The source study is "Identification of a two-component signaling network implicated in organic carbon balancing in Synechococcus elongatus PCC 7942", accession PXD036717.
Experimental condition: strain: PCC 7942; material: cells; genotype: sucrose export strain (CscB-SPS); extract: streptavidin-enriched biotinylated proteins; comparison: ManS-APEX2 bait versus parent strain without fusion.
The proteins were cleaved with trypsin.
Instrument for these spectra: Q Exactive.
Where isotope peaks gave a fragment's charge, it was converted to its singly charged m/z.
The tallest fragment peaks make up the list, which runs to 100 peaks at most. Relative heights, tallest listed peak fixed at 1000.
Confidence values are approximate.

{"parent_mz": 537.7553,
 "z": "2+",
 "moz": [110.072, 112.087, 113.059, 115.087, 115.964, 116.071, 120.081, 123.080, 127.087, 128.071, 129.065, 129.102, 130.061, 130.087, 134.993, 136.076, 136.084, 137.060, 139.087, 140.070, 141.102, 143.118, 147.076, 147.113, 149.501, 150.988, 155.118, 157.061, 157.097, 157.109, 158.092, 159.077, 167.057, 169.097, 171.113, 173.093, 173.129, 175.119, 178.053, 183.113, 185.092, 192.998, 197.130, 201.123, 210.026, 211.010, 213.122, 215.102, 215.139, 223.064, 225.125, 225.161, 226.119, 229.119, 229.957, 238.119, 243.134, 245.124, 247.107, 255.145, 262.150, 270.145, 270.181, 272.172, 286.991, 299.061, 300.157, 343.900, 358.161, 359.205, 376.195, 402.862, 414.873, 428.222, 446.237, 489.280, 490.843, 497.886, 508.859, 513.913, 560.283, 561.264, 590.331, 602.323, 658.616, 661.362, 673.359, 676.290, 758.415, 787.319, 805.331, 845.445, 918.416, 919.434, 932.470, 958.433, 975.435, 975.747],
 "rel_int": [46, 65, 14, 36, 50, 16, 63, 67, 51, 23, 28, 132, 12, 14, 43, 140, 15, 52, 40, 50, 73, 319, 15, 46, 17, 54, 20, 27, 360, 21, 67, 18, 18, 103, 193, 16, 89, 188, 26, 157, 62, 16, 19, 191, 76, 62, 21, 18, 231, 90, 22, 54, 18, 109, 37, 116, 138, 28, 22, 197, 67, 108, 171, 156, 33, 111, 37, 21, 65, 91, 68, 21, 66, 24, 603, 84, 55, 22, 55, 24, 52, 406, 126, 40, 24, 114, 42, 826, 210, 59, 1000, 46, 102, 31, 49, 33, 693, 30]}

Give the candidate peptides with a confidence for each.
VGLEDDSSPR - 0.99

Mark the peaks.
112.087 [imm. R-NH3], 129.102 [a2], 139.087 [b2-H2O], 143.118 [int(GL-CO)], 157.097 [b2], 157.109 [y1-H2O], 158.092 [y1-NH3], 171.113 [int(GL)], 175.119 [y1], 185.092 [int(SP)], 215.139 [int(LE-CO)], 225.125 [int(LE-H2O)], 243.134 [int(LE)], 255.145 [y2-NH3], 270.181 [b3], 272.172 [y2], 300.157 [int(GLE)], 358.161 [int(LED)], 359.205 [y3], 428.222 [y4-H2O], 446.237 [y4], 561.264 [y5], 676.290 [y6], 787.319 [y7-H2O], 805.331 [y7], 918.416 [y8], 975.435 [y9]

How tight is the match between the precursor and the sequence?
The calculated value is m/z 537.7567, and the resulting error is -2.7 ppm.